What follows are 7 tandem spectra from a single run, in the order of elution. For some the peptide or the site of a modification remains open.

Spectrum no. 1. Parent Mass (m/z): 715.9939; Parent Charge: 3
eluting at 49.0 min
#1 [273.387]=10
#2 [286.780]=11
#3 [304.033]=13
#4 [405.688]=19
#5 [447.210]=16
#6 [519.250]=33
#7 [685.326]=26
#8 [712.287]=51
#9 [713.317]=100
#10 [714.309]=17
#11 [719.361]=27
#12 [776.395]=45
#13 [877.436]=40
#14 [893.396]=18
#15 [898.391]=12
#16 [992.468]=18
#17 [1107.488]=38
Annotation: y4 (519.250) | y6 +SL (719.361) | y7 +G (776.395) | y8 +T (877.436) | y9 +D (992.468) | y10 +D (1107.488) | b6 (713.317) | b7^2 +P (405.688) | b13^2 (714.309) | b8-H2O (893.396) | b8-H2O^2 (447.210) | a6 (685.326)
Match: PRNESEPTQDDTGSLSQER
P(correct): 0.90
Precursor error: +1.3 ppm
Backbone bonds with an ion: 8 of 18

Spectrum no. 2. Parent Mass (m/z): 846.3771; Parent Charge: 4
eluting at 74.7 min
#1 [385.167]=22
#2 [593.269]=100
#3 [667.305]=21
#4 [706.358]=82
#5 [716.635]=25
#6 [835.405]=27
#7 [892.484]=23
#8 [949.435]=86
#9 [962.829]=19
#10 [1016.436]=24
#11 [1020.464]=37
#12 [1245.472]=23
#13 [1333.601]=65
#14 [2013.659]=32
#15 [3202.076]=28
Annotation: y5 (593.269) | y6 +I (706.358) | y7 +E (835.405) | y8 +N (949.435) | y9 +A (1020.464) | y12 +PSE (1333.601) | y12^2 (667.305) | b21-H2O^2 (1016.436)
Match: NTTMADNESHTGAKASASSSTPSEANEISAMER
P(correct): 0.60

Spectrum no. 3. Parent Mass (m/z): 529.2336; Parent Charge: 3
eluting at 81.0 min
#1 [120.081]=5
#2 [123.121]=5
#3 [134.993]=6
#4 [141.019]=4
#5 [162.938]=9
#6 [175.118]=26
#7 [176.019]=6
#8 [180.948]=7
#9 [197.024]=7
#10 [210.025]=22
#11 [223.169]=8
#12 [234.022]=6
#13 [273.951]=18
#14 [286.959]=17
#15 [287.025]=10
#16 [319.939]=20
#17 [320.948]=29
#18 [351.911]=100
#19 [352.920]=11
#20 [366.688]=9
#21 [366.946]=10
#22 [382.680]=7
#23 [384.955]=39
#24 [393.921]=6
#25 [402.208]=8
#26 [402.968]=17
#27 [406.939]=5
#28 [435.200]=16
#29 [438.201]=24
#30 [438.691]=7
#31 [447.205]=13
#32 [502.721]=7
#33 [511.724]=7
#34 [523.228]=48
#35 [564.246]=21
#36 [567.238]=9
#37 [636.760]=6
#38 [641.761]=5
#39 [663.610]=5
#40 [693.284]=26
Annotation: y1 +R (175.118) | y3 +ME (435.200) | y4 +E (564.246) | y5 +E (693.284) | y10^2 (636.760) | b8^2 (447.205) | b9^2 +E (511.724) | b11^2 +EM (641.761) | b8-H2O^2 (438.201) | b8-NH3^2 (438.691) | b9-H2O^2 (502.721) | b10-H2O^2 (567.238) | precursor-H2O^3 (523.228)
Match: EALNKALDEEMER plus a calcium ion in place of two protons (+37.947 Da), site not determined
P(correct): 0.90

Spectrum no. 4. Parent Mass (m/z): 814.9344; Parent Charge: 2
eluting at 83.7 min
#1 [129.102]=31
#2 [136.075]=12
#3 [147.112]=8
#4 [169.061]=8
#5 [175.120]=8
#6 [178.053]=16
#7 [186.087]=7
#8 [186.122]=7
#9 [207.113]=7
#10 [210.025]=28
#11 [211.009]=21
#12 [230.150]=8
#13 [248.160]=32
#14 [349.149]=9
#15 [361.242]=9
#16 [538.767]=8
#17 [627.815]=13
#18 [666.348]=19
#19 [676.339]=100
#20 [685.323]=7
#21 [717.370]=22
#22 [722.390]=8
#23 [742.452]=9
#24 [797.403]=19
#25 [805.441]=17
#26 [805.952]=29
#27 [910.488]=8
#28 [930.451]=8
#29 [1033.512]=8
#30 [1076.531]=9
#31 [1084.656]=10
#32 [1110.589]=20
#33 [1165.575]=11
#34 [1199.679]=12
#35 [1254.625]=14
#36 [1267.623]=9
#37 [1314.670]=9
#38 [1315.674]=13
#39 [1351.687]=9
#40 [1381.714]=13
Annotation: y1 +K (147.112) | y2 +T (248.160) | y3 +L (361.242) | y9 (1110.589) | y11 +GF (1314.670) | b2 +GQ (186.087) | b9 (1033.512) | b11 +AY (1267.623) | y1-H2O (129.102) | y2-H2O (230.150) | b2-NH3 (169.061) | imm Y (136.075) | y11 13C (1315.674)
Match: GQKGFPFRDAYLTK via the M+1 peak
P(correct): 0.99
Backbone bonds with an ion: 7 of 13

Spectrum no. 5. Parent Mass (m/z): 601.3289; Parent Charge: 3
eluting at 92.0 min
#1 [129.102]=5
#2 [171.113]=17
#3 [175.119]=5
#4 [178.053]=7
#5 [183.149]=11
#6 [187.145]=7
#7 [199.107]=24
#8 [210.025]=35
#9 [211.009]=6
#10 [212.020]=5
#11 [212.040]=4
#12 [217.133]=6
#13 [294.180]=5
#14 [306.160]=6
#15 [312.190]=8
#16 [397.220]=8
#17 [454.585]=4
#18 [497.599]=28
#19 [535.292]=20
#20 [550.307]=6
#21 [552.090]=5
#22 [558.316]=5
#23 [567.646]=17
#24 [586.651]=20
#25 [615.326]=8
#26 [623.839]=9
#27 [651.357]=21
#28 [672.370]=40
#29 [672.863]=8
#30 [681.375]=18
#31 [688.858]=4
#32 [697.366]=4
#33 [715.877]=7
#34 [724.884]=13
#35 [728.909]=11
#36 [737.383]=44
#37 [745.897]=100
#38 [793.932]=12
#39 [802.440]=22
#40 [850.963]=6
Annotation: y1 +R (175.119) | y11^2 (745.897) | y11^3 (497.599) | y12^2 +L (802.440) | y12^3 (535.292) | y13^2 +P (850.963) | y13^3 (567.646) | b2 +TP (199.107) | b3 +L (312.190) | y11-NH3^2 (737.383) | y12-NH3^2 (793.932) | b3-H2O (294.180) | a2 (171.113)
Match: TPLMQ[Deamidated]HYLC[Carbamidomethyl]LLKKR
P(correct): 0.30

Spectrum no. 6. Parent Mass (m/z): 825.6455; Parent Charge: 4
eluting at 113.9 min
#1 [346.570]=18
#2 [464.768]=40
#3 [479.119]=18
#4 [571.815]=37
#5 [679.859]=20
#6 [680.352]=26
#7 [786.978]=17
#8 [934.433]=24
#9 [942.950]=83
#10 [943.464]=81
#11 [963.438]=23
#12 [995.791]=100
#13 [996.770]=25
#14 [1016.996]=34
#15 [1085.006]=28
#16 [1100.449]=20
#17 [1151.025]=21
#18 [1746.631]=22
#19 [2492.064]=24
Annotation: y8^2 (464.768) | y10^2 +VD (571.815) | y12^2 +TD (679.859) | y18^2 (942.950) | y20^2 +HF (1085.006) | y18-NH3^2 (934.433)
Match: SILPSDGQAEMHFPAGDADTDVDLPTSQARR via the M+2 peak
P(correct): 0.60

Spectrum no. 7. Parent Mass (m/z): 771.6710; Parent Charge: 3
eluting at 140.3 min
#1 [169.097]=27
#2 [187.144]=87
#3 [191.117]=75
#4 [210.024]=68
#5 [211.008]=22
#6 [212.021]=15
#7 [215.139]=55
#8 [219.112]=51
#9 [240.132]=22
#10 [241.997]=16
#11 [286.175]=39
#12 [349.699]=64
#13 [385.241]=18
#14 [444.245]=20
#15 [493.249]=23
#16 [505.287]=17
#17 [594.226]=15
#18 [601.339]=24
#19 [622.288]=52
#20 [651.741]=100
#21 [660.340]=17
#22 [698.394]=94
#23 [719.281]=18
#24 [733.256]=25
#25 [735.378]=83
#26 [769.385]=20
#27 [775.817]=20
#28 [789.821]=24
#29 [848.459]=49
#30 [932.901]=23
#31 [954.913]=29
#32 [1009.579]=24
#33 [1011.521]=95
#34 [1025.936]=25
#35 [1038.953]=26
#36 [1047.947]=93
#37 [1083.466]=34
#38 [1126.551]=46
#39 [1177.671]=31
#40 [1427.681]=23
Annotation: y4 (493.249) | y5 +E (622.288) | y6 +L (735.378) | y7 +L (848.459) | y8 +Y (1011.521) | y9 +D (1126.551) | y16^2 (954.913) | y18^2 +GE (1047.947) | y19^2 +A (1083.466) | b2 +FA (219.112) | a2 (191.117) | int(TL-CO) (187.144) | int(TL) (215.139)
Match: FAGEANEESTLDYLLENFGR + a calcium ion in place of two protons (+37.947 Da) (site open)
P(correct): 0.40

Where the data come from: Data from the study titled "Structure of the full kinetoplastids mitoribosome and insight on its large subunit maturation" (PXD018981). Organisms in this study: Leishmania tarentolae and Trypanosoma cruzi cruzi. Cryo-EM study of mitoribosomes purified from the kinetoplastid parasites Leishmania tarentolae and Trypanosoma cruzi. Proteomics of the purified mitoribosome samples identifies their protein composition. The two species are analysed separately, without a treatment comparison. The proteins were cleaved with trypsin. Acquisition was done on Q Exactive.